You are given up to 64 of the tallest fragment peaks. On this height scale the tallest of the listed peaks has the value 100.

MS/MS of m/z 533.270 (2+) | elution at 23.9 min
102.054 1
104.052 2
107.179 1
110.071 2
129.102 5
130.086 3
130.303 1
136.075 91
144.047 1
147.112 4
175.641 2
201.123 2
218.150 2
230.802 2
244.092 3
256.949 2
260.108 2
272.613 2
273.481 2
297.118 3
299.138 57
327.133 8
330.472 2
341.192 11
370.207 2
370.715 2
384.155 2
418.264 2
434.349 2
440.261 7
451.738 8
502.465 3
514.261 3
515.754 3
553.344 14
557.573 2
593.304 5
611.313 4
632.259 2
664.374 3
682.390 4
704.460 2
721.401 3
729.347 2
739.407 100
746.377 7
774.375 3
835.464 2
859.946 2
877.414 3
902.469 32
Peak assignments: 147.112 y1 +K, 341.192 y2 +H[Carbamidomethyl], 440.261 y3 +V, 553.344 y4 +L, 682.390 y5 +E, 739.407 y6 +G, 370.207 y6++, 902.469 y7 +Y, 451.738 y7++, 327.133 b2 +YY, 384.155 b3 +G, 129.102 y1-H2O, 130.086 y1-NH3, 664.374 y5-H2O, 721.401 y6-H2O, 299.138 a2, 102.054 immonium E, 110.071 immonium H, 136.075 immonium Y
Best hit: YYGELVH[Carbamidomethyl]K
Estimated probability: 0.90
Modified residues: carbamidomethylation on H7
Molecular formula: C50H72N12O14
Backbone bonds with an ion: 7 of 7
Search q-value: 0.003
Protein: Succinate dehydrogenase (Or fumarate reductase) cytochrome b subunit, b558 family (Fjoh_0677, A5FM53)
Protein positions: 146-153
Protein's organism: Flavobacterium johnsoniae

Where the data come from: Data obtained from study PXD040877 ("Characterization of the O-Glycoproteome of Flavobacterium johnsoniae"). Sample organism: Flavobacterium johnsoniae UW101. The sample: strain: UW101; extract: SDS-PAGE gel bands, trypsin digest. The proteins had been digested by trypsin. Instrument of acquisition: Orbitrap Fusion Lumos.